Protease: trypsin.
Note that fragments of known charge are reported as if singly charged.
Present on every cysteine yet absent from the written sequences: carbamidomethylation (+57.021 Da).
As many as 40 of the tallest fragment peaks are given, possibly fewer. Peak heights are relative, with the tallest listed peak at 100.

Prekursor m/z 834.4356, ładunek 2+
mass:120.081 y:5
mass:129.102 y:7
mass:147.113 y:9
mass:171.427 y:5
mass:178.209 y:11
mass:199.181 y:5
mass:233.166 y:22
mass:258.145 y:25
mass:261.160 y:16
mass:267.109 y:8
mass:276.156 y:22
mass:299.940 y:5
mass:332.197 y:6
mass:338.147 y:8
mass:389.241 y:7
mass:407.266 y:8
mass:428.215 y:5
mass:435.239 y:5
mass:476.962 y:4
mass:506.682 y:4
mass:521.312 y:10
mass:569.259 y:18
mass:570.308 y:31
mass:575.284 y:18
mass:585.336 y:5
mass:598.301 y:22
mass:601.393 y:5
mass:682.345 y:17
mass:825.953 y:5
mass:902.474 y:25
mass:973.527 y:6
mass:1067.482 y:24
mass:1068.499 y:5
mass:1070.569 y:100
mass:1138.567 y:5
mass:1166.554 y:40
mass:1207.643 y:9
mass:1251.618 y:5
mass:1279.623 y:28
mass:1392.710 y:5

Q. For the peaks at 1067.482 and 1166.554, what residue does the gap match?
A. The distance between the peaks is 99.072, which fits the residue mass of valine (V), 99.068.

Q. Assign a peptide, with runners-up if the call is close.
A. FLAEHPGGEEVLLEK - 0.99

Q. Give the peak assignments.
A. 120.081 [imm F], 129.102 [y1-H2O], 147.113 [y1], 233.166 [a2], 258.145 [y2-H2O], 261.160 [b2], 267.109 [internal EH], 276.156 [y2], 332.197 [b3], 338.147 [internal AEH], 389.241 [y3], 569.259 [internal PGGEEV], 570.308 [a5], 598.301 [b5], 601.393 [y5], 973.527 [y9], 1067.482 [b10], 1070.569 [y10], 1166.554 [b11], 1207.643 [y11], 1279.623 [b12], 1392.710 [b13]

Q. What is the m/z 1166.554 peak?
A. m/z 1166.554 is due to b11, that is, the first 11 residues (FLAEHPGGEEV), charge 1+.

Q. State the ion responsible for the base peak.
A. That peak, m/z 1070.569, is y10: the last 10 residues (PGGEEVLLEK), charge 1+.